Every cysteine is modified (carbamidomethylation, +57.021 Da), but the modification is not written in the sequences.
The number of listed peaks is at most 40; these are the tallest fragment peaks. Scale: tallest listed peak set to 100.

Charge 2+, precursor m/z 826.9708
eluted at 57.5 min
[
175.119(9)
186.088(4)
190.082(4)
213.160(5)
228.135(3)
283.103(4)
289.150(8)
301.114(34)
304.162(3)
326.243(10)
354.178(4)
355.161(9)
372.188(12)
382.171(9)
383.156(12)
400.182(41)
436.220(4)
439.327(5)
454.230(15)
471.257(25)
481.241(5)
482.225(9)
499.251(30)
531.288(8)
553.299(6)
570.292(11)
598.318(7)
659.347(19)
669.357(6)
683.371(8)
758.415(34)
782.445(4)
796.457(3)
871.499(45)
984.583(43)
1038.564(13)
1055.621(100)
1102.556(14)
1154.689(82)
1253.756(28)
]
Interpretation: VDGQVVALLVQNLER - very strong
Modified residues: none; Calculated mass: 1651.9257 Da; Measured neutral mass: 1651.927 Da
Peak labels:
y1: 175.119
internal-GQ: 186.088
internal-LV: 213.160
internal-QV: 228.135
internal-DGQ: 301.114
y2: 304.162
internal-LLV: 326.243
a4: 372.188
b4-H2O: 382.171
b4-NH3: 383.156
b4: 400.182
a5: 471.257
b5-H2O: 481.241
b5-NH3: 482.225
b5: 499.251
y4: 531.288
b6: 598.318
y5: 659.347
b7: 669.357
y6: 758.415
b8: 782.445
y7: 871.499
y8: 984.583
y9: 1055.621
y10: 1154.689
y11: 1253.756

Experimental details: The sample: run type: standard. MS/MS fragmentation: HCD. Sample: chemically synthesised peptides.